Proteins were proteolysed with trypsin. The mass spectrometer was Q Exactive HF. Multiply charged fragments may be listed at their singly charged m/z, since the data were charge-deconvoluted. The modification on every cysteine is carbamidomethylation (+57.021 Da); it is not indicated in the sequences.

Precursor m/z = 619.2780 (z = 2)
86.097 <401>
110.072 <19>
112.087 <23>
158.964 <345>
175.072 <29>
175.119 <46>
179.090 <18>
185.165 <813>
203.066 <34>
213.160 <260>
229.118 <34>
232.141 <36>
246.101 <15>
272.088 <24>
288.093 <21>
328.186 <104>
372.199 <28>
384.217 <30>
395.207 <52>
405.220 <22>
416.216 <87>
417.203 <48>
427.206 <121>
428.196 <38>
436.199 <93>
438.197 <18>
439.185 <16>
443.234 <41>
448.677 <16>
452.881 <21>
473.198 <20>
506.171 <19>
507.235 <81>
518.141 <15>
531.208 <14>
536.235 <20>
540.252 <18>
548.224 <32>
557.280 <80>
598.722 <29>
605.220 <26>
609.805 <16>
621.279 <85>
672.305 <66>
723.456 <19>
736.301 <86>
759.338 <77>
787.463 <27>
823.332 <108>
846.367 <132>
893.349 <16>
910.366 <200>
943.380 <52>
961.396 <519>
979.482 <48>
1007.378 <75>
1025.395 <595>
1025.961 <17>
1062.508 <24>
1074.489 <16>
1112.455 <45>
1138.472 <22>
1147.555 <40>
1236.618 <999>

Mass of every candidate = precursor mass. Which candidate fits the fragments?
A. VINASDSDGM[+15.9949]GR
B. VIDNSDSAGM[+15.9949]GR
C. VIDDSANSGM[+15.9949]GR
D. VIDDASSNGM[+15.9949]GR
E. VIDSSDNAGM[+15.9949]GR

E, namely VIDSSDNAGM[+15.9949]GR. In terms of matched b and y ions, the counts are 6 for A, 9 for B, 8 for C, 8 for D and 12 for E.

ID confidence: 0.99
Ion assignments: y1 at 175.119; y2 at 232.141; y4 at 436.199; y5 at 507.235; y6 at 621.279; y7 at 736.301; y8 at 823.332; y9 at 910.366; y10 at 1025.395; y11 at 1138.472; b2 at 213.160; b3 at 328.186; y4-CH4SO at 372.199; y5-CH4SO at 443.234; y6-CH4SO at 557.280; y7-CH4SO at 672.305; y8-CH4SO at 759.338; y9-CH4SO at 846.367; y9-NH3 at 893.349; y10-CH4SO at 961.396; y10-H2O at 1007.378; y11-CH4SO at 1074.489; a2 at 185.165; int SS at 175.072; int DS at 203.066; int ID at 229.118; imm L/I at 86.097; imm R-NH3 at 112.087